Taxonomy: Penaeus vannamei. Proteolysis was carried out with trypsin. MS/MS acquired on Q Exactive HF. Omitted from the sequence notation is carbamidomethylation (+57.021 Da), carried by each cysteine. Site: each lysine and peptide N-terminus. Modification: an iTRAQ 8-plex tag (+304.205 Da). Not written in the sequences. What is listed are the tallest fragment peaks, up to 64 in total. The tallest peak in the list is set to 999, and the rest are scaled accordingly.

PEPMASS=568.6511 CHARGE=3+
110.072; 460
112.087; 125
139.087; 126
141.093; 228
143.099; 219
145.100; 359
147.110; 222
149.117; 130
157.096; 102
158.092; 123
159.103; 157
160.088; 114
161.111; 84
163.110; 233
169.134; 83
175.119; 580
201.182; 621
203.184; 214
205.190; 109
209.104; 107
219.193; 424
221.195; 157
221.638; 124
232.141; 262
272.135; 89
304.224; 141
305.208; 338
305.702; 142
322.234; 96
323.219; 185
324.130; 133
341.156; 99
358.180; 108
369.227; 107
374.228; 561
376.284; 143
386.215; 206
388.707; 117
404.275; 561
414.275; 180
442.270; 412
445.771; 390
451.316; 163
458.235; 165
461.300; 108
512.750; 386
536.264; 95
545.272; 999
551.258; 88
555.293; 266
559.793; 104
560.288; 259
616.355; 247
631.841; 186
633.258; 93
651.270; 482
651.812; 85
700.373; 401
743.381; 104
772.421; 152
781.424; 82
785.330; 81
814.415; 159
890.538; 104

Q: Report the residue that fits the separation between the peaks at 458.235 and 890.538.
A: Peak-to-peak difference 432.303; matches lysine (K) with an iTRAQ 8-plex tag, residue mass 432.300.

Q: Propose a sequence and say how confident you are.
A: HAWDKPEGR
Confidence: high, 99%

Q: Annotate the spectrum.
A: [(175.119, "y1"), (232.141, "y2"), (458.235, "y4"), (890.538, "y5"), (445.771, "y5++"), (631.841, "y8++"), (442.270, "b1"), (221.638, "b1++"), (814.415, "b4"), (158.092, "y1-NH3"), (414.275, "a1"), (110.072, "immonium H"), (112.087, "immonium R-NH3")]

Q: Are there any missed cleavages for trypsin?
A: It has none.

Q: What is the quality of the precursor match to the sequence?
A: Calculated m/z: 568.6528; error: -2.9 ppm.

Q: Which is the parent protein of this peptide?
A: Rab3 GTPase-activating protein catalytic subunit (C7M84_006833, A0A3R7M842), residues 597 to 605.